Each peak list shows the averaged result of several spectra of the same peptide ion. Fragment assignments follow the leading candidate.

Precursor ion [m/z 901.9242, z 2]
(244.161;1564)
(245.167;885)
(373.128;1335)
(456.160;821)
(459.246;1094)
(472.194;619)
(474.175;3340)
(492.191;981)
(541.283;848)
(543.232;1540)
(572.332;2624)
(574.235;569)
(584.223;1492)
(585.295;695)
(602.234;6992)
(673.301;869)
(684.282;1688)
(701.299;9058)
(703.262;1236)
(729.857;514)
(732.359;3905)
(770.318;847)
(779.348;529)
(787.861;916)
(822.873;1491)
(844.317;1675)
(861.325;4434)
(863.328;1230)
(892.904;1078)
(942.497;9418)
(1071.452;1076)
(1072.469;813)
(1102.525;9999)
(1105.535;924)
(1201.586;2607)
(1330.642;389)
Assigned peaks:
244.161	y2 +PK
459.246	y4 +TN
572.332	y5 +L
732.359	y6 +C(cam)
942.497	y8 +PI
1102.525	y9 +C(cam)
1201.586	y10 +V
729.857	y12^2 +EQ
822.873	y14^2 +AD
474.175	b5
602.234	b6 +Q
701.299	b7 +V
861.325	b8 +C(cam)
1071.452	b10 +PI
456.160	b5-H2O
584.223	b6-H2O
684.282	b7-NH3
844.317	b8-NH3
574.235	a6
673.301	a7
892.904	parent-H2O^2
373.128	int(DEQ)
472.194	int(DEQV)
585.295	int(PIC(cam)LT)
1072.469	b10 M+1
First choice: SAADEQVC(cam)PIC(cam)LTNPK
Confidence: confident, 99%
PTMs: carbamidomethylation on C8 and carbamidomethylation on C11
Molecular formula: C74H123N21O27S2
Cleavages seen: 10 of 15
Order not fixed by the main ion series: S1-A2, A3-D4, P9-I10, T13-N14, P15-K16

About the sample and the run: The sample material stems from Zea mays. Fragment ions were generated by CID.